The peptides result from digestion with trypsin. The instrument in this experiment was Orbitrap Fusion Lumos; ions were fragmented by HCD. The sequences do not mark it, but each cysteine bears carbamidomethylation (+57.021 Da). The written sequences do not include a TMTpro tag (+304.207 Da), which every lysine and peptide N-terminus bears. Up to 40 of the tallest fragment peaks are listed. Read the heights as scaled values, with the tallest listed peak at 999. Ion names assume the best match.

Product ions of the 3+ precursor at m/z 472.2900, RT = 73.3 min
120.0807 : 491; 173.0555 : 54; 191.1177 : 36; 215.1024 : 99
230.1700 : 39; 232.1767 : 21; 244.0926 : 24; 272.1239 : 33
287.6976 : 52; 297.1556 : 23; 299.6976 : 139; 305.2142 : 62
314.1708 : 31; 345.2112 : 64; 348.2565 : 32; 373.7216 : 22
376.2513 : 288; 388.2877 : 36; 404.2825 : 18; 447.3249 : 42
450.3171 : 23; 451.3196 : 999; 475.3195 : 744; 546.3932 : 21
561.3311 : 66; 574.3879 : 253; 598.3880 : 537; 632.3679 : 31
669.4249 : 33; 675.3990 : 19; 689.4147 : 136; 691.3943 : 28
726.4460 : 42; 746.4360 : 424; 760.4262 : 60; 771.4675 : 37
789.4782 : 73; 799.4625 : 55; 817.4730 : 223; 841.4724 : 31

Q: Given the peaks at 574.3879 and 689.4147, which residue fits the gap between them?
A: Peak-to-peak difference 115.0268; matches aspartate (D), residue mass 115.0269.

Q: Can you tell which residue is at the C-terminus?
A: It is lysine (K).

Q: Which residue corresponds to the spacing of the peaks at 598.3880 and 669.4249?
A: The distance between the peaks is 71.0369, which fits the residue mass of alanine (A), 71.0371.

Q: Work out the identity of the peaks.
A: 451.32 = y1, 598.39 = y2, 299.70 = y2^2+, 669.42 = y3, 726.45 = y4, 841.47 = y5, 376.25 = b1, 475.32 = b2, 574.39 = b3, 689.41 = b4, 746.44 = b5, 817.47 = b6, 799.46 = b6-H2O, 348.26 = a1, 447.32 = a2, 546.39 = a3, 789.48 = a6, 173.06 = int(DG), 215.10 = int(VD), 244.09 = int(DGA), 272.12 = int(VDG), 314.17 = int(VVD), 120.08 = immonium F, 305.21 = cleaved tag

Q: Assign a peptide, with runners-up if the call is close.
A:
1. AVVDGAFK (firm)